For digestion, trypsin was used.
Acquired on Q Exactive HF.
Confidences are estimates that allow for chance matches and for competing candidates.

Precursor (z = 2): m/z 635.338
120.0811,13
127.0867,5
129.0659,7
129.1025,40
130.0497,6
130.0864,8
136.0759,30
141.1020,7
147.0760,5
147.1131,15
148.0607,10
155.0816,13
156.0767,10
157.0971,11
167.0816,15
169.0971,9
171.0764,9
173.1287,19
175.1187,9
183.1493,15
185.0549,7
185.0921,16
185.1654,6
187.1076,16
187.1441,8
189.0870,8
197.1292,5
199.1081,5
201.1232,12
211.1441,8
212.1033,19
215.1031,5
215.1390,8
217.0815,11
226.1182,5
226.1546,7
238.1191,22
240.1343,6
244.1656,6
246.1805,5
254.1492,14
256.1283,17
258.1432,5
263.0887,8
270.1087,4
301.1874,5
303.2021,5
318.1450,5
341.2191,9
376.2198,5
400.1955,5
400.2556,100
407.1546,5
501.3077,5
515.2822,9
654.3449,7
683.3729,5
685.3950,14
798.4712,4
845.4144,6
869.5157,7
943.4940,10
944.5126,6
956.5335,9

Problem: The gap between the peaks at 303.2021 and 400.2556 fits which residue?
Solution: Gap of 97.0535 observed, consistent with residue mass 97.0528 for proline (P).

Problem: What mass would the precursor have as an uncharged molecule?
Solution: It is 1268.661 Da, since (m/z − 1.00728) × 2 gives that value.

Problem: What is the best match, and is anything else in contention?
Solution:
* TDPSALGIDPGVK (99%)

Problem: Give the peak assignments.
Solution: 129.1025 y1-H2O, 130.0864 y1-NH3, 147.1131 y1, 189.0870 a2, 217.0815 b2, 238.1191 internal PSA-H2O, 246.1805 y2, 254.1492 internal PGV, 256.1283 internal PSA, 270.1087 internal DPG, 303.2021 y3, 400.2556 y4, 515.2822 y5, 685.3950 y7, 798.4712 y8, 869.5157 y9, 956.5335 y10

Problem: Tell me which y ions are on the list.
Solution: y1, y2, y3, y4, y5, y7, y8, y9 and y10.